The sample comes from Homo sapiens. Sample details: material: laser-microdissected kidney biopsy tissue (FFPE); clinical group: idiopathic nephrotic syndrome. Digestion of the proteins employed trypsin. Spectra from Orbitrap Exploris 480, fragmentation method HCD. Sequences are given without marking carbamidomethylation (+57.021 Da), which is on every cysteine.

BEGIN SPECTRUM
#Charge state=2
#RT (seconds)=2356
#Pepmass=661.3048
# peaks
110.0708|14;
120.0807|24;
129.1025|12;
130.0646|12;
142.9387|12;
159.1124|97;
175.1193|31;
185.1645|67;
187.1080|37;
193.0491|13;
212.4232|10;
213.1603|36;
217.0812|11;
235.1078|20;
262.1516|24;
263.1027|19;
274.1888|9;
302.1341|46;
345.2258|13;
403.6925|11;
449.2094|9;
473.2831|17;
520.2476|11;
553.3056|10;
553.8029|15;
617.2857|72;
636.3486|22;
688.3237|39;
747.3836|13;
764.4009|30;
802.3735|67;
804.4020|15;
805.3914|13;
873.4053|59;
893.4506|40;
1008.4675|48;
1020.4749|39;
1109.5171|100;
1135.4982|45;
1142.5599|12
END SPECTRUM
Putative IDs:
1) SVDFANAPEESR - 99%
Monoisotopic mass: 1320.5946 Da | Backbone bonds with an ion: 9 of 11 | Source protein: Serpin B3 (SERPINB3, P29508) | Position in protein: 133-144
Fragment assignments: 159.1124 -> a2 | 617.2857 -> y5 | 802.3735 -> b8 | 873.4053 -> y8 | 302.1341 -> b3 | 1135.4982 -> y10 | 1020.4749 -> y9 | 688.3237 -> y6 | 187.1080 -> b2 | 175.1193 -> y1 | 262.1516 -> y2 | 120.0807 -> imm F | 235.1078 -> internal DF-CO | 263.1027 -> internal DF | 520.2476 -> b5 | 217.0812 -> internal ES | 449.2094 -> b4